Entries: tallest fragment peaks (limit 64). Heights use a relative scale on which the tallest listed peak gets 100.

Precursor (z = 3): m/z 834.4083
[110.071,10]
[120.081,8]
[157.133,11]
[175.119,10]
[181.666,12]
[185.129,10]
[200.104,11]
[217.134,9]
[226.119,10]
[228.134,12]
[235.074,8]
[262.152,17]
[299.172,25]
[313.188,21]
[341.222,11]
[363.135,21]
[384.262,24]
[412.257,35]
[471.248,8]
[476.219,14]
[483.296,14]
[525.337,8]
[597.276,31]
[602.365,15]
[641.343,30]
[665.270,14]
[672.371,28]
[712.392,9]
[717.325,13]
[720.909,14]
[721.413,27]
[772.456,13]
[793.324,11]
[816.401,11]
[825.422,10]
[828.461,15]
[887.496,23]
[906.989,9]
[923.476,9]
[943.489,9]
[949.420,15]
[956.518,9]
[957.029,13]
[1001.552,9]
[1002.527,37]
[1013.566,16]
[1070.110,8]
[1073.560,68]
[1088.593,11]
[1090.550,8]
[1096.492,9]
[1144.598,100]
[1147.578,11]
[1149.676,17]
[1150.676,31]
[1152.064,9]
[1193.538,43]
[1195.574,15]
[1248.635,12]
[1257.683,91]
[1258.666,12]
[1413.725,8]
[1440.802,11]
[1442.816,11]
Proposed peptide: AQPPSLLTTDNGLPFGVQGAC(cam)DSR (0.90)
PTMs: carbamidomethylation on C21
Theoretical neutral mass: 2500.2016 Da
Precursor mass error: +0.6 ppm
Intensity explained: 14%
Backbone bonds with an ion: 8 of 23
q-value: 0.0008
From protein: Probable lipase LipD (lipD, P95290)
Organism: Mycobacterium tuberculosis
Order not shown by the fragments: A1-Q2, P3-L13, G16-V17, G19-D22
Labelled peaks: 175.12: y1; 262.15: y2; 665.27: y6; 793.32: y7; 949.42: y9; 1096.49: y10; 1193.54: y11; 597.28: y11++; 200.10: b2; 120.08: immonium F
Probably co-isolated: AHGIYVPGQMTVTGFDGVPEALSR (3+, m/z 834.75): 641.34: b6; 672.37: y6; 828.46: y8; 923.48: b9; 943.49: y9; 1090.55: y10; 1147.58: y11

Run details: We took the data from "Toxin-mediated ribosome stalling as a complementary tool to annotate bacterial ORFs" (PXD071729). Material from Mycobacterium tuberculosis H37Rv was analysed. The proteins had been digested by trypsin. Spectra from Orbitrap Eclipse.